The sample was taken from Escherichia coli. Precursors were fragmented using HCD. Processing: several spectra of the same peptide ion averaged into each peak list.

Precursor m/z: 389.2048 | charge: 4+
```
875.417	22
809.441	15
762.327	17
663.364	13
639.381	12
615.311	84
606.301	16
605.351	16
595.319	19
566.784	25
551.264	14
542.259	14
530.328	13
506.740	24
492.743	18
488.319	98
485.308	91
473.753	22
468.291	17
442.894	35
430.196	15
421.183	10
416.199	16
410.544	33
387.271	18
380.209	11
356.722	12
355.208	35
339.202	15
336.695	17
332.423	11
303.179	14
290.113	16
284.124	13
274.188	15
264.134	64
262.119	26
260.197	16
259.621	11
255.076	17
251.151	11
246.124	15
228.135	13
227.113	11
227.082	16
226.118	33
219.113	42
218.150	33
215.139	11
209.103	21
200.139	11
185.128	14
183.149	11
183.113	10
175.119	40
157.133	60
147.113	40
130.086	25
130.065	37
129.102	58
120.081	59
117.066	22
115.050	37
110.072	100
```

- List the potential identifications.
  * [Carbamyl]-ALPPGEHGFHIHAK (prob. 99%)

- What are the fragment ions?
  110.072 -> imm. H; 115.050 -> b1; 120.081 -> imm. F; 129.102 -> y1-H2O; 130.086 -> y1-NH3; 147.113 -> y1; 200.139 -> a2; 218.150 -> y2; 228.135 -> b2; 284.124 -> PGE internal; 303.179 -> y5^2; 332.423 -> y12^4; 355.208 -> y3; 410.544 -> y11^3; 421.183 -> PGEH internal; 442.894 -> y12^3; 468.291 -> y4; 473.753 -> y8^2; 566.784 -> y10^2; 605.351 -> y5; 606.301 -> y11-H2O^2; 615.311 -> y11^2; 809.441 -> y7